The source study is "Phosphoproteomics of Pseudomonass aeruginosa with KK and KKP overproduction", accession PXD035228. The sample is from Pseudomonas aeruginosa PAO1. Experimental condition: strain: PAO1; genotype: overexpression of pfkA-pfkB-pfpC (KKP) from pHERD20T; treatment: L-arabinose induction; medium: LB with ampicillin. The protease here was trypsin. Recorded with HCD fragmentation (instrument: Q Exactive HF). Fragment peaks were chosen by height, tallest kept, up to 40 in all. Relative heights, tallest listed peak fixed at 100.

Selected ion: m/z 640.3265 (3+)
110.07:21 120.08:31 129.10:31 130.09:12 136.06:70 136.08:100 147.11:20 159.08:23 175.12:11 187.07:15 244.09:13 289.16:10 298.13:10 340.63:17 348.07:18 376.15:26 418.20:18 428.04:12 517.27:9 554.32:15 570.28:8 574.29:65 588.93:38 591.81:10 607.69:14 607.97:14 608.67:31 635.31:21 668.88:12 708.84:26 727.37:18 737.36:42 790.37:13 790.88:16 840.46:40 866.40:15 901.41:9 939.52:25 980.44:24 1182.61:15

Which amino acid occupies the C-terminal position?
Arginine (R).

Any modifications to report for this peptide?
Yes (deamidation on N2).

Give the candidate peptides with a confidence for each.
1. AN[+0.9840]AVRDVLVNEYGVEGGR | very high

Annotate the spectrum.
| m/z | ion |
|---|---|
| 136.08 | imm(Y) |
| 159.08 | a2 |
| 175.12 | y1 |
| 187.07 | b2 |
| 244.09 | internal-NE |
| 289.16 | y3 |
| 418.20 | y4 |
| 517.27 | y5 |
| 574.29 | y6 |
| 591.81 | b11++ |
| 727.37 | b7 |
| 737.36 | y7 |
| 840.46 | b8 |
| 866.40 | y8 |
| 939.52 | b9 |
| 980.44 | y9 |
| 1182.61 | b11 |

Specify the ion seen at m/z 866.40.
The ion y8 gives the peak at m/z 866.40; it corresponds to the last 8 residues (EYGVEGGR), charge 1+.

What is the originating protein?
Outer membrane porin F (oprF, P13794), residues 297 to 314.